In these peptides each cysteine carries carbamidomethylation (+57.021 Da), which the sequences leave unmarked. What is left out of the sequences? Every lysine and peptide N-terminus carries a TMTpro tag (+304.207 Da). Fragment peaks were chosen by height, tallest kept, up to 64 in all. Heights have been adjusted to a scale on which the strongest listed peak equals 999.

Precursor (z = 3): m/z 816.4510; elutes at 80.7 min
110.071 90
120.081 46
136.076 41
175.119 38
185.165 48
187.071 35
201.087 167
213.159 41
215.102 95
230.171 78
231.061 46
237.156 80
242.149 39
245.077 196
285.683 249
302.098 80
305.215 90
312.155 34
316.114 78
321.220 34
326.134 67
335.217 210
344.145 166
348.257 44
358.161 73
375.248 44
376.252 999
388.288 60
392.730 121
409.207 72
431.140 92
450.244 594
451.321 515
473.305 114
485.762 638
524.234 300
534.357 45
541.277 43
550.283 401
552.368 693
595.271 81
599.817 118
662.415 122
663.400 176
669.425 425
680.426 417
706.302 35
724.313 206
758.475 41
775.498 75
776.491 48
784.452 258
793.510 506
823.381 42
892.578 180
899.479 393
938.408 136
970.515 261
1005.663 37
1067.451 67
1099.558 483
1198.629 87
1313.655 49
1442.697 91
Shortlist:
1. APPVDDAEVDELVLQTK: fairly confident
Mods: only the fixed ones | Monoisotopic mass: 2446.3452 Da | Precursor error: -5.7 ppm | Explained intensity: 70% | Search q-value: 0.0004 | Organism: Homo sapiens | Order not shown by the fragments: P3-V4
Fragment annotation: b1+ at 376.252, y2+ at 552.368, y1+ at 451.321, y4+ at 793.510, b8+ at 1099.558, b4+ at 669.425, y3+ at 680.426, b6+ at 899.479, PPVDD internal at 524.234, b7+ at 970.515, b5+ at 784.452, DE internal at 245.077, y5+ at 892.578, y3-NH3+ at 663.400, AE internal at 201.087, EVD internal at 344.145, y3-H2O+ at 662.415, b2+ at 473.305, VD internal at 215.102, DDAE internal at 431.140, b11+ at 1442.697, cleaved tag at 305.215, b9+ at 1198.629, PPVDDA internal at 595.271, DDA internal at 302.098, DAE internal at 316.114, y4-H2O+ at 775.498, DEL internal at 358.161, PPVD internal at 409.207, EVD-H2O internal at 326.134, b10+ at 1313.655, y4-NH3+ at 776.491, LV-CO internal at 185.165, DD internal at 231.061, y2-H2O+ at 534.357, a1+ at 348.257, LV internal at 213.159, LQ internal at 242.149, y6+ at 1005.663, DA internal at 187.071, PVD internal at 312.155

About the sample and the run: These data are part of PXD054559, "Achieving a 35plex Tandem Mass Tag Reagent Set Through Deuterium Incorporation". Material from Homo sapiens was analysed. Experimental condition: material: cells. Proteins were subjected to digestion with trypsin. Fragmentation was done with HCD.